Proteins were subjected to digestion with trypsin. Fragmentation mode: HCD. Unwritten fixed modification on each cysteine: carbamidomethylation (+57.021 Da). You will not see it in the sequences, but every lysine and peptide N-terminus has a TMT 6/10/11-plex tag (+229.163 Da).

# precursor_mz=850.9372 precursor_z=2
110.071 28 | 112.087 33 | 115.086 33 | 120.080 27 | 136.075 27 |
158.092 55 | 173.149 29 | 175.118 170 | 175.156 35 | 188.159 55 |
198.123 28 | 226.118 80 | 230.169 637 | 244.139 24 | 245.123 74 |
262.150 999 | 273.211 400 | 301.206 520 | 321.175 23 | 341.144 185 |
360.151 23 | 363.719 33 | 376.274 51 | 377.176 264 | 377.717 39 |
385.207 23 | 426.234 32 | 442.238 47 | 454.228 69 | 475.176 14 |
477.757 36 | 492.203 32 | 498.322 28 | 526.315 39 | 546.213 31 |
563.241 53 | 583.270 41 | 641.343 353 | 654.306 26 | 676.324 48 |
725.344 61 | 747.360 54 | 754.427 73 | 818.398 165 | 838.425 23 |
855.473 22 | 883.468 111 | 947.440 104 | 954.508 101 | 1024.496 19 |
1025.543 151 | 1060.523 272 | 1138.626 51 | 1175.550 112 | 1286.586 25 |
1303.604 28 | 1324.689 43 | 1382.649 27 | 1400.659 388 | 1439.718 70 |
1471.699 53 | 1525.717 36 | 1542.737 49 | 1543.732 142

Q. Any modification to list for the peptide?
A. No, none.

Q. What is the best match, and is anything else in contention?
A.
1) APQDIEAAIADDSR	0.99

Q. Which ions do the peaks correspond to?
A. 112.09 imm(R-NH3), 158.09 y1-NH3, 175.12 y1, 198.12 int. PQ-CO, 226.12 int. PQ, 230.17 intact tag, 244.14 y2-H2O, 245.12 y2-NH3, 262.15 y2, 273.21 a1, 301.21 b1, 341.14 int. PQD, 360.15 y3-NH3, 377.18 y3, 385.21 int. IEAA, 454.23 int. PQDI, 475.18 y4-NH3, 492.20 y4, 498.32 a3, 526.32 b3, 546.21 y5-NH3, 563.24 y5, 583.27 int. PQDIE, 641.34 b4, 654.31 int. PQDIEA, 676.32 y6, 747.36 y7, 754.43 b5, 818.40 y8, 855.47 a6, 883.47 b6, 947.44 y9, 954.51 b7, 1025.54 b8, 1060.52 y10, 1138.63 b9, 1175.55 y11, 1286.59 y12-NH3, 1303.60 y12, 1324.69 b11, 1382.65 y13-H2O, 1400.66 y13, 1439.72 b12